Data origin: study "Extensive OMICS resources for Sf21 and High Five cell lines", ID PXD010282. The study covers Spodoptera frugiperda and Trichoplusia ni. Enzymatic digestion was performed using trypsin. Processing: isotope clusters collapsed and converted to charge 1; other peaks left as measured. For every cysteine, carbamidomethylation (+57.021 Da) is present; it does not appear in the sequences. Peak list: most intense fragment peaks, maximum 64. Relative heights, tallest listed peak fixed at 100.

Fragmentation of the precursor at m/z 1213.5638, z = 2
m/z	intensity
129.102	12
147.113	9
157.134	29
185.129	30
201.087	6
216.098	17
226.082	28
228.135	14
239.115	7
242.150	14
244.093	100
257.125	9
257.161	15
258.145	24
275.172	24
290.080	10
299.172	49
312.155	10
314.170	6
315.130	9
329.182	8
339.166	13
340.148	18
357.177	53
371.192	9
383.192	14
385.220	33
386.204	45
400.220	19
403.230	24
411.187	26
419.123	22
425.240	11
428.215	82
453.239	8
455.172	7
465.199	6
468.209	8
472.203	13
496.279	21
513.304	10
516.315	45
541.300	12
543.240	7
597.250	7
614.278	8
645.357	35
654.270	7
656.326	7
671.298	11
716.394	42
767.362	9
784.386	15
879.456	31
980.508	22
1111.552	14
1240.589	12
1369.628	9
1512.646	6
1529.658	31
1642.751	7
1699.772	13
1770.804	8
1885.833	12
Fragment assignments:
* 147.113 = y1+
* 275.172 = y2+
* 403.230 = y3+
* 516.315 = y4+
* 645.357 = y5+
* 716.394 = y6+
* 879.456 = y7+
* 980.508 = y8+
* 1111.552 = y9+
* 1240.589 = y10+
* 1369.628 = y11+
* 1529.658 = y12+
* 1642.751 = y13+
* 1699.772 = y14+
* 1770.804 = y15+
* 1885.833 = y16+
* 185.129 = b2+
* 299.172 = b3+
* 428.215 = b4+
* 541.300 = b5+
* 656.326 = b6+
* 784.386 = b8+
* 129.102 = y1-H2O+
* 257.161 = y2-H2O+
* 258.145 = y2-NH3+
* 385.220 = y3-H2O+
* 386.204 = y3-NH3+
* 1512.646 = y12-NH3+
* 411.187 = b4-NH3+
* 767.362 = b8-NH3+
* 157.134 = a2+
* 400.220 = a4+
* 513.304 = a5+
* 201.087 = AE internal
* 216.098 = NE-CO internal
* 226.082 = NE-H2O internal
* 228.135 = LN internal
* 242.150 = IQ internal
* 244.093 = NE internal
* 257.125 = QQ internal
* 290.080 = CE internal
* 314.170 = AEI internal
* 339.166 = LNE-H2O internal
* 357.177 = LNE internal
* 371.192 = EIQ internal
* 419.123 = CEE internal
* 465.199 = TYAE internal
* 472.203 = NEID internal
Peptide: ALNEIDAGICEEMTYAEIQQK
Estimated confidence: secure, 99%
Elemental formula: C102H164N26O38S2; Calculated monoisotopic mass: 2425.1141 Da; Explained intensity: 87%; Bonds covered: 19 of 20; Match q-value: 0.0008